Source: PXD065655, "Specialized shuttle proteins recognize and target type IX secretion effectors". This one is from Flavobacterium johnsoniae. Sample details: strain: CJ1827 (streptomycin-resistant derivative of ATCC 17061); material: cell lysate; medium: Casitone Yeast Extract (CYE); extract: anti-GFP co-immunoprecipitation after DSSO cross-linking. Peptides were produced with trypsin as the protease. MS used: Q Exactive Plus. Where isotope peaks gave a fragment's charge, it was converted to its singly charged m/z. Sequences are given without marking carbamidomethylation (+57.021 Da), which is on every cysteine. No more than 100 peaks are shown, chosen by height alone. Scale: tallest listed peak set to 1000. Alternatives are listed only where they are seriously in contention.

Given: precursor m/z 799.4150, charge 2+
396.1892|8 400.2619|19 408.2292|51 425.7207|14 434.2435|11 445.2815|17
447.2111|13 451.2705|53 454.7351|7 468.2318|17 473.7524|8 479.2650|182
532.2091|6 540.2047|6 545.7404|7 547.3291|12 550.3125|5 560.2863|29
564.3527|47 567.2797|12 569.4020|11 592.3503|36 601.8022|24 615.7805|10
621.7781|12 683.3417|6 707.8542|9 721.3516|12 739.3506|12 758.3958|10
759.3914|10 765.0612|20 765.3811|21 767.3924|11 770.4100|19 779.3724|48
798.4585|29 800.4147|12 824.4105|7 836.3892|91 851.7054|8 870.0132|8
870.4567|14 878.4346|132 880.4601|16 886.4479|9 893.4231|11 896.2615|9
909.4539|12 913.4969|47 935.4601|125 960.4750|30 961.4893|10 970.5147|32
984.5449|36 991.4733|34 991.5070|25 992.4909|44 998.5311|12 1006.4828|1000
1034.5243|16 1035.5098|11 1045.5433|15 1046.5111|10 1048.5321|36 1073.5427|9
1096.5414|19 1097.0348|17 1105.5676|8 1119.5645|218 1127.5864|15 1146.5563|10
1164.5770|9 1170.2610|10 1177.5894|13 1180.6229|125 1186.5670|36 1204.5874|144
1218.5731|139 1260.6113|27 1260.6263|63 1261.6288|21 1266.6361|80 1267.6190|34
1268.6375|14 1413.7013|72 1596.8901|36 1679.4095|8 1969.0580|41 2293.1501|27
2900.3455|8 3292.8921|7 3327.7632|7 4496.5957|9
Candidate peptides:
- AIFFLPS(fo)NLAYGEK: 35%
Observed mass: 1596.815 Da
Assignments: 408.2292 (int. IFF); 451.2705 (a4); 479.2650 (b4); 560.2863 (y10 2+); 564.3527 (a5); 567.2797 (y5); 592.3503 (b5); 1006.4828 (y9); 1119.5645 (y10); 1266.6361 (y11); 1413.7013 (y12)